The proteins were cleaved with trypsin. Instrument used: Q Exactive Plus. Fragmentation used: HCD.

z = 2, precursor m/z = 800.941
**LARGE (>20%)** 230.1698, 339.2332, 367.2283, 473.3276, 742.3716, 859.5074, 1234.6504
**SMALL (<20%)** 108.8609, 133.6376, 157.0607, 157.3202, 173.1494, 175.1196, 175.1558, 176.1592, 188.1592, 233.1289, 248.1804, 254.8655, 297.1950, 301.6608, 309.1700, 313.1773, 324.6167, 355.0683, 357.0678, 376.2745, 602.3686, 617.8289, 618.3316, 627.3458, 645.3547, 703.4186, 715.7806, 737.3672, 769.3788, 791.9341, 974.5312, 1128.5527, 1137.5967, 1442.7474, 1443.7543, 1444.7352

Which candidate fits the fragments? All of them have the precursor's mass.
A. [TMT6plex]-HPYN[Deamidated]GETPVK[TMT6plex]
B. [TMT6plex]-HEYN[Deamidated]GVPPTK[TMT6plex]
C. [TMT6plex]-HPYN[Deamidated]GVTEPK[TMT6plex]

Candidate C. Tally of matched b and y ions: 9 for A, 4 for B and 13 for C.

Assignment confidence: very high, 99%
Fragment matches:
m/z 376.2745: y1
m/z 473.3276: y2
m/z 602.3686: y3
m/z 703.4186: y4
m/z 859.5074: y6
m/z 974.5312: y7
m/z 1137.5967: y8
m/z 1234.6504: y9
m/z 617.8289: y9 2+
m/z 367.2283: b1
m/z 627.3458: b3
m/z 742.3716: b4
m/z 1128.5527: b8
m/z 339.2332: a1
m/z 791.9341: parent-H2O 2+
m/z 230.1698: tag ion